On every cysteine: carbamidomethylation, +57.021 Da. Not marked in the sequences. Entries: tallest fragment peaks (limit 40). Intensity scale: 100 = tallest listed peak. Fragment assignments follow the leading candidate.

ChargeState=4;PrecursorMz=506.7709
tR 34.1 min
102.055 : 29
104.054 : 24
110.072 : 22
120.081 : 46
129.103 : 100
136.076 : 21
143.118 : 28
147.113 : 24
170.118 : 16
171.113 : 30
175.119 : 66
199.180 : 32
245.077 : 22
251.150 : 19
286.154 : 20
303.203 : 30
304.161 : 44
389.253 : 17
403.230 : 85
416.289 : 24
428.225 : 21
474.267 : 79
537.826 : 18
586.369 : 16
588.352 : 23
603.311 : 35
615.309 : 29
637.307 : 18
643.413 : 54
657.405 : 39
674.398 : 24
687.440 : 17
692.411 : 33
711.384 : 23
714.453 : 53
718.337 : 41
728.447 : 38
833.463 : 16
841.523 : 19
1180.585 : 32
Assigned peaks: 175.119 y1, 304.161 y2, 403.230 y3, 474.267 y4, 603.311 y5, 718.337 y6, 389.253 b3, 537.826 b9^2, 588.352 b10^2, 711.384 b12^2, 286.154 y2-H2O, 143.118 internal AV-CO, 171.113 internal AV, 245.077 internal DE, 102.055 immonium E, 104.054 immonium M, 120.081 immonium F, 136.076 immonium Y
ID: KLFGYRPLVTMDEAVER 99%
Chemical formula: C91H146N24O26S
Monoisotopic mass: 2023.0561 Da
Matched intensity: 49%
Cleavages seen: 9 of 16
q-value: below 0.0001
Protein: Sterol-4-alpha-carboxylate 3-dehydrogenase, decarboxylating (Nsdhl, Q9R1J0)
Species: Mus musculus
Neutral mass: 2023.054 Da
Order taken from the database: K1-F3, G4-V9

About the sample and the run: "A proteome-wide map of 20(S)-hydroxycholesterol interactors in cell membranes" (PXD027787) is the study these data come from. Organism(s): Mus musculus. Conditions of this sample: strain: NIH3T3; material: cell lysate; extract: biotinylated 20(S)-hydroxycholesterol probe pulldown. Enzyme used for proteolysis: trypsin. Fragment ions were generated by HCD.